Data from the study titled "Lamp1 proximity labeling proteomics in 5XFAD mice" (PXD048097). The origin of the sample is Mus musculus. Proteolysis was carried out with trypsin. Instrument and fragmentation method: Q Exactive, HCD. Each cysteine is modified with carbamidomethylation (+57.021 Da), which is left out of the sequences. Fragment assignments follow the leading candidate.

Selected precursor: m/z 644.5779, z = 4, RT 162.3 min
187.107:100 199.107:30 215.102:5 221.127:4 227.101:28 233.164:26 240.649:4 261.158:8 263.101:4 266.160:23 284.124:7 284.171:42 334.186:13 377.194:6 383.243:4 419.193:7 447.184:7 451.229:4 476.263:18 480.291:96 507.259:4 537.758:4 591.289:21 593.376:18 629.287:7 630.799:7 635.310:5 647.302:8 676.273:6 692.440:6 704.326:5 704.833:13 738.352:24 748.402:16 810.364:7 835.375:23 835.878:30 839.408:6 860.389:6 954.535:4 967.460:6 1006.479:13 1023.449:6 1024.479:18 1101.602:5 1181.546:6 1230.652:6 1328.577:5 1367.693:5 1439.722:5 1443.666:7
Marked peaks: 187.107 a(2)+, 199.107 PE-CO internal, 215.102 b(2)+, 227.101 PE internal, 240.649 y(4)++, 263.101 FD internal, 266.160 y(2)-H2O+, 284.124 PEG internal, 284.171 y(2)+, 334.186 PVH internal, 383.243 y(3)+, 447.184 PEGY internal, 451.229 LAHE internal, 480.291 y(4)+, 593.376 y(5)+, 647.302 PEGYSL internal, 692.440 y(6)+, 954.535 y(8)+, 1024.479 b(9)+, 1101.602 y(9)+, 1230.652 y(10)+, 1367.693 y(11)+
Top hit: DVPEGYSLYLAHEFFDVLPVHK 99%
Mods: none | Calculated monoisotopic mass: 2574.2795 Da | Bond coverage: 11 of 21 | Protein's organism: Mus musculus | Order taken from the database: D1-V2, P3-Y9, L10-A11, F15-D16, H21-K22
Probable co-eluting peptide: LFSMENWGGATFDVAMR (3+, m/z 644.63): 261.158 b(2)+, 377.194 y(3)+, 476.263 y(4)+, 591.289 y(5)+, 839.408 y(7)+, 967.460 y(9)+